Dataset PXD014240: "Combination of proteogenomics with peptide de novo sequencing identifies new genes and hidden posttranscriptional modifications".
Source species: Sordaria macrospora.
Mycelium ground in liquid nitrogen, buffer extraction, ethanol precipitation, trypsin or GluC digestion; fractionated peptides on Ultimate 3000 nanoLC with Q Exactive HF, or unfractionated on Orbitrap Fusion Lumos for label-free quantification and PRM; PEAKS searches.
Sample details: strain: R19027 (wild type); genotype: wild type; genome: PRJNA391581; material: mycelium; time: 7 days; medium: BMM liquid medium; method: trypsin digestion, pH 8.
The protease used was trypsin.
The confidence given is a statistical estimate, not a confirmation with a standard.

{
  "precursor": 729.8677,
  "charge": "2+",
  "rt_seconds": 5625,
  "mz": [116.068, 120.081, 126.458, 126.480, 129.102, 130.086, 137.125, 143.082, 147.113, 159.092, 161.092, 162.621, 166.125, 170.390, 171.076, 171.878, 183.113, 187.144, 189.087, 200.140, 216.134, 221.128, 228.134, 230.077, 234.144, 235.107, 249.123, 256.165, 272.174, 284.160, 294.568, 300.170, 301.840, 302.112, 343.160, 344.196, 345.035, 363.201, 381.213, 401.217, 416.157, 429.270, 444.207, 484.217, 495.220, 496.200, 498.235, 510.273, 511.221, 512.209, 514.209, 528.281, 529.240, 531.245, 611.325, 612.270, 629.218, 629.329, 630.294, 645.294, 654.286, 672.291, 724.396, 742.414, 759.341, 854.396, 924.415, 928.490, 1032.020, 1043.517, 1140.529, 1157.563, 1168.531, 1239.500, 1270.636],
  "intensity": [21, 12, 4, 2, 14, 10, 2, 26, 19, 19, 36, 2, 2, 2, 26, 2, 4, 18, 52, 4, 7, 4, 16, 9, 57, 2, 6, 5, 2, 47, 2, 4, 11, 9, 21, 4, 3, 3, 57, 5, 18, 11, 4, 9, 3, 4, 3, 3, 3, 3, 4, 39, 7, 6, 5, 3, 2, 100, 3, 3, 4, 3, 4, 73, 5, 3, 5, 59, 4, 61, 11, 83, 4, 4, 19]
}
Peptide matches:
- STLNDWITFFSK, probability 0.99
Mods: none | Matched intensity: 83% | Backbone bonds with an ion: 10 of 11 | Source protein: Cytochrome b5 heme-binding domain-containing protein (SMACR_04384, A0A8S8ZGG0) | Species: Sordaria macrospora | Neutral mass: 1457.721 Da | Residues the ladder does not order: S1-T2
What each peak is: 147.113: y1; 234.144: y2; 381.213: y3; 528.281: y4; 629.329: y5; 742.414: y6; 928.490: y7; 1043.517: y8; 1157.563: y9; 1270.636: y10; 189.087: b2; 531.245: b5; 129.102: y1-H2O; 130.086: y1-NH3; 216.134: y2-H2O; 363.201: y3-H2O; 510.273: y4-H2O; 611.325: y5-H2O; 724.396: y6-H2O; 1140.529: y9-NH3; 171.076: b2-H2O; 284.160: b3-H2O; 514.209: b5-NH3; 161.092: a2; 200.140: int. LN-CO; 221.128: int. TF-CO; 228.134: int. LN; 230.077: int. ND; 235.107: int. FS; 249.123: int. TF; 272.174: int. WI-CO; 300.170: int. WI; 302.112: int. DW; 343.160: int. LND; 401.217: int. WIT; 416.157: int. NDW; 444.207: int. TLND; 529.240: int. LNDW; 120.081: F immonium; 159.092: W immonium